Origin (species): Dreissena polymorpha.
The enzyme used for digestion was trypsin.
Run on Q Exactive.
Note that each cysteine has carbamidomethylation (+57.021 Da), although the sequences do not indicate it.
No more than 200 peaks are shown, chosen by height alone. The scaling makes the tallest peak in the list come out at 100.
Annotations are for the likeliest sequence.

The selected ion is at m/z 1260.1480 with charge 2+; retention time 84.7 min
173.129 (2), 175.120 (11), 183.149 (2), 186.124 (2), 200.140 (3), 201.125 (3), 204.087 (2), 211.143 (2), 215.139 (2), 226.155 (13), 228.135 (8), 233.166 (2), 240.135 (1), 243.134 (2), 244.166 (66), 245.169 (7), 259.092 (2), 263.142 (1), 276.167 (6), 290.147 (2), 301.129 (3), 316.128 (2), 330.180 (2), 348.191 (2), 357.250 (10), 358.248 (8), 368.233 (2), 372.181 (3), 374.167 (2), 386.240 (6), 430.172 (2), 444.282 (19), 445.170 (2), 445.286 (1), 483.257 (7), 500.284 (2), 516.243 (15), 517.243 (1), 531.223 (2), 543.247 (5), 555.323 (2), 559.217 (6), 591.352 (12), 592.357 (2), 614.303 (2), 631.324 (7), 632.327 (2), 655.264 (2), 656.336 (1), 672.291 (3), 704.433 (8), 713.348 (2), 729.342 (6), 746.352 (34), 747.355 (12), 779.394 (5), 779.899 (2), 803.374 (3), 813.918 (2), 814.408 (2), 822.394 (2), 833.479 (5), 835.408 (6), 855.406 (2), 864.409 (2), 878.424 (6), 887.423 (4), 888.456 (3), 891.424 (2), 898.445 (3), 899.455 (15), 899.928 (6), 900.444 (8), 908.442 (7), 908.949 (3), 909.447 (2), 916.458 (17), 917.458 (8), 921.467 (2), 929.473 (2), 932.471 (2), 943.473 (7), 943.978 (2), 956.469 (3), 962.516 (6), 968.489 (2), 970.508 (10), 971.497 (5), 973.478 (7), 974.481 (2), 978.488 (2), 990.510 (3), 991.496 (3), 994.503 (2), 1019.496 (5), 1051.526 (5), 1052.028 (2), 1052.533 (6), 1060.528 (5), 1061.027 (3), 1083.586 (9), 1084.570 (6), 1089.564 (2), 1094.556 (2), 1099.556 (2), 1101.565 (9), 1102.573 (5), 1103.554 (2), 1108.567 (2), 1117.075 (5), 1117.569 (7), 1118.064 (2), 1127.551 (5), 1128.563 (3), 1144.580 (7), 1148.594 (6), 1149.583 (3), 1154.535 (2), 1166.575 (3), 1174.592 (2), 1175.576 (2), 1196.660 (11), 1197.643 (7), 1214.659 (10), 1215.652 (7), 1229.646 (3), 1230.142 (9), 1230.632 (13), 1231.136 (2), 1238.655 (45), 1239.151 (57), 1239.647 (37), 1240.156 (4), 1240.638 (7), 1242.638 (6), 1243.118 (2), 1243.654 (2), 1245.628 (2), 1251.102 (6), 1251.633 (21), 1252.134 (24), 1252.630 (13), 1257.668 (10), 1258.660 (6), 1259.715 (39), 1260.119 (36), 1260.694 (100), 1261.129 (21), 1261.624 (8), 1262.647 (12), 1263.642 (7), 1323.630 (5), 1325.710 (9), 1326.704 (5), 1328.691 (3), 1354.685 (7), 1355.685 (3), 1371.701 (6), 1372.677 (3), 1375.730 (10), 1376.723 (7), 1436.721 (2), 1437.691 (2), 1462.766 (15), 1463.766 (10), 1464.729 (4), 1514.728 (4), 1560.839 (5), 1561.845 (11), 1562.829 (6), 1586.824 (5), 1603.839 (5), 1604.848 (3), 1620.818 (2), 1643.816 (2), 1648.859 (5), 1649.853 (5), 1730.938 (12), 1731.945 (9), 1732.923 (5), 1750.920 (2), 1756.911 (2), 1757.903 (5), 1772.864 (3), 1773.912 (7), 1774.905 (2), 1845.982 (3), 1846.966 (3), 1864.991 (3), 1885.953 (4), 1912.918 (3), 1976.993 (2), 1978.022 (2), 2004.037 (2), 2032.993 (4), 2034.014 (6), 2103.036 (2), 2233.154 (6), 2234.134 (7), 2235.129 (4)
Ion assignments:
- y2 +PK, 244.166
- y3 +L, 357.250
- y4 +S, 444.282
- y5 +F, 591.352
- y6 +L, 704.433
- y7 +E, 833.479
- y8 +E, 962.516
- y9 +W, 1148.594
- y10 +N, 1262.647
- y11 +I, 1375.730
- y13 +GK(carb), 1603.839
- b2 +KG, 186.124
- b4 +SI, 386.240
- b5 +N, 500.284
- b6 +M, 631.324
- b7 +D, 746.352
- b8 +G, 803.374
- b9 +L, 916.458
- b10 +G, 973.478
- b11 +K(carb), 1144.580
- b12 +I, 1257.668
- b13 +N, 1371.701
- b14^2+ +W, 779.394
- b16^2+ +EE, 908.442
- y2-H2O, 226.155
- y10-NH3, 1245.628
- y13-NH3, 1586.824
- y15-NH3, 1756.911
- b4-H2O, 368.233
- b5-NH3, 483.257
- b6-NH3, 614.303
- b9-H2O, 898.445
- b11-NH3, 1127.551
- b13-NH3, 1354.685
- b15-NH3^2+, 835.408
- b16-NH3^2+, 899.928
- a4, 358.248
- a9, 888.456
- prec-NH3^2+, 1251.633
- SI-CO internal, 173.129
- LP-CO internal, 183.149
- IN-CO internal, 200.140
- SI internal, 201.125
- LP internal, 211.143
- EL-CO internal, 215.139
- IN internal, 228.135
- EL internal, 243.134
- EE internal, 259.092
- NW internal, 301.129
- WE internal, 316.128
- LFS-H2O internal, 330.180
- LFS internal, 348.191
- NWE internal, 430.172
- WEE internal, 445.170
- NWEE internal, 559.217
- y2 isotope, 245.169
- y4 isotope, 445.286
- y5 isotope, 592.357
- b6 isotope, 632.327
- b7 isotope, 747.355
- b14^2+ isotope, 779.899
- b16^2+ isotope, 908.949
- b16^2+ 2nd isotope, 909.447
- b9 isotope, 917.458
- b10 isotope, 974.481
- b11-NH3 isotope, 1128.563
- prec-NH3^2+ isotope, 1252.134
- prec-NH3^2+ 2nd isotope, 1252.630
- y10 isotope, 1263.642
- b13-NH3 isotope, 1355.685
- y11 isotope, 1376.723
- y13 isotope, 1604.848
- y15-NH3 isotope, 1757.903
Assignment: KGSINMDGLGK(carb)INWEELFSLPK - 90%
Modified residues: carbamylation on K11
Calculated mass: 2518.2890 Da
Precursor mass error: -3.0 ppm
Cleavages seen: 18 of 21
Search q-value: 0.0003
From protein: phosphoenolpyruvate carboxykinase (GTP) (DPMN_174514, A0A9D4E6I1)
Location: 582-603
Neutral mass: 2518.281 Da
Order not fixed by the main ion series: K1-G2, S3-I4, P21-K22